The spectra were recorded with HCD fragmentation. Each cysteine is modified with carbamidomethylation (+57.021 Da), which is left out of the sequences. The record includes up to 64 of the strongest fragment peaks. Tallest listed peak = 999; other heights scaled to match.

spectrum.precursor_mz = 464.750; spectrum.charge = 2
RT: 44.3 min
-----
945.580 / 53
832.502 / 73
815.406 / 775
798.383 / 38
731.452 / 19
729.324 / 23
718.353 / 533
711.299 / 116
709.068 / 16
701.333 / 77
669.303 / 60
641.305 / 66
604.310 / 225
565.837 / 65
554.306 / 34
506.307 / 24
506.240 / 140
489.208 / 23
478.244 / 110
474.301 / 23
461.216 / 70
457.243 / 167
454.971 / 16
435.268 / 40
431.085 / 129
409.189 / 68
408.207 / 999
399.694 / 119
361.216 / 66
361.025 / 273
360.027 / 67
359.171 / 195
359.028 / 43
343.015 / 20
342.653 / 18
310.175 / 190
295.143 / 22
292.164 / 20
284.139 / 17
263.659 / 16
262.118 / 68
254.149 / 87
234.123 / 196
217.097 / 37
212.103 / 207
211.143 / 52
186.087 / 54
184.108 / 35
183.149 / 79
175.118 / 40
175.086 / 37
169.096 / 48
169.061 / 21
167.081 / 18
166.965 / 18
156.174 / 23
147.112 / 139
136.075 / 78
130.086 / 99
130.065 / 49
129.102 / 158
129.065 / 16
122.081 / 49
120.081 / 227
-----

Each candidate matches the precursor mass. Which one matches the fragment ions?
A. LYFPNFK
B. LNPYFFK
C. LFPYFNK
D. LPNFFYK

Answer D: LPNFFYK.

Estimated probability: 0.99
Explained peaks:
  147.112 y1
  310.175 y2
  457.243 y3
  604.310 y4
  718.353 y5
  815.406 y6
  408.207 y6(2+)
  211.143 b2
  129.102 y1-18
  130.086 y1-17
  292.164 y2-18
  701.333 y5-17
  798.383 y6-17
  399.694 y6-17(2+)
  183.149 a2
  184.108 internal-PN-28
  212.103 internal-PN
  234.123 internal-NF-28
  262.118 internal-NF
  295.143 internal-FF
  359.171 internal-PNF
  506.240 internal-PNFF
  669.303 internal-PNFFY
  120.081 imm(F)
  136.075 imm(Y)